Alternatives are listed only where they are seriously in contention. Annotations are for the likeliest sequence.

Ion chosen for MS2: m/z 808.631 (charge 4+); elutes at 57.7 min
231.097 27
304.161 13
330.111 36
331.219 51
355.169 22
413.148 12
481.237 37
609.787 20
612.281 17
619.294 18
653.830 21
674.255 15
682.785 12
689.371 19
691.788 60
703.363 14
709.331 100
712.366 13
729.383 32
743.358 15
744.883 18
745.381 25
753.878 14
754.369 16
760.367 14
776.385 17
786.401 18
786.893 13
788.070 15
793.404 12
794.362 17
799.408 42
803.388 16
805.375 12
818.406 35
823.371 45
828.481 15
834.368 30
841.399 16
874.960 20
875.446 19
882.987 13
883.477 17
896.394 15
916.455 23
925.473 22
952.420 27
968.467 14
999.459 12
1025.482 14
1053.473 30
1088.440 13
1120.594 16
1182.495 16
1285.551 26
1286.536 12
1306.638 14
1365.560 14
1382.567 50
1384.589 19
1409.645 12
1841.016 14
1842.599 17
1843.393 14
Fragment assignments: [(481.237, "y5"), (612.281, "y6"), (709.331, "y7"), (355.169, "y7 2+"), (823.371, "y8"), (952.420, "y9"), (1053.473, "y10"), (1182.495, "y11"), (1382.567, "y13"), (691.788, "y13 2+"), (828.481, "b7"), (1120.594, "b9"), (1306.638, "b11"), (653.830, "b11 2+"), (703.363, "b12 2+"), (753.878, "b13 2+"), (818.406, "b14 2+"), (874.960, "b15 2+"), (925.473, "b16 2+"), (1365.560, "y13-NH3"), (682.785, "y13-H2O 2+"), (744.883, "b13-H2O 2+"), (745.381, "b13-NH3 2+"), (916.455, "b16-H2O 2+"), (231.097, "ET internal"), (330.111, "PCE internal")]
Shortlist:
#1 IKETKEVYEGEVTELTPCETENPMGGYGK, probability 0.99
Calculated monoisotopic mass: 3230.4999 Da; Cleavages seen: 15 of 28; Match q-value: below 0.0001; Protein's organism: Homo sapiens; Measured neutral mass: 3230.495 Da

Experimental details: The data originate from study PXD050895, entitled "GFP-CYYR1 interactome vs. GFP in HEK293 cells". The sample originates from Homo sapiens. Sample conditions: strain: HEK293; material: cell lysate; extract: GFP-Trap affinity pull-down. The digesting enzyme was trypsin. Run on Q Exactive HF-X, fragmented with HCD.